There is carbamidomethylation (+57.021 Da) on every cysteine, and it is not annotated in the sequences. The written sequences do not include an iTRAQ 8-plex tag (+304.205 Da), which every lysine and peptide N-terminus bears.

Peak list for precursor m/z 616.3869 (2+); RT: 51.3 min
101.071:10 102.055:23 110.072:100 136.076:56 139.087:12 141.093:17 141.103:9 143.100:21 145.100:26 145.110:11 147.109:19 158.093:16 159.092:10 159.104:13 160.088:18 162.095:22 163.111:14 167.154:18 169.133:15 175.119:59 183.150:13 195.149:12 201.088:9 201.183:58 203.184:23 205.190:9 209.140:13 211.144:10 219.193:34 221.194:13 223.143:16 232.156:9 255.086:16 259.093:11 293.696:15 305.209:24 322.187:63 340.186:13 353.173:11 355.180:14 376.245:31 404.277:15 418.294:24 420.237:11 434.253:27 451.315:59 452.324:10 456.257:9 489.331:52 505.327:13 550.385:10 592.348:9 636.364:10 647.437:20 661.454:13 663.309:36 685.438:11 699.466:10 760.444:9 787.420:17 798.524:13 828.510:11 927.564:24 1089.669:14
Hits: {"ELGVGIALR": "high"}
Matched intensity: 12% | From protein: Fatty acid-binding protein 5 (FABP5, Q01469) | Residues: 25-33 | Species: Homo sapiens | Neutral mass: 1230.759 Da
What each peak is:
| m/z | ion |
|---|---|
| 102.055 | immonium E |
| 158.093 | y1-NH3 |
| 175.119 | y1 |
| 434.253 | b1 |
| 685.438 | y7 |
| 760.444 | b5 |
| 798.524 | y8 |

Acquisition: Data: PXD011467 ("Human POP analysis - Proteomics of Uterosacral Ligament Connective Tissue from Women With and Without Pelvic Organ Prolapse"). This one is from Homo sapiens. Sample conditions: material: uterosacral ligament connective tissue. Enzyme: trypsin. The instrument used was Q Exactive.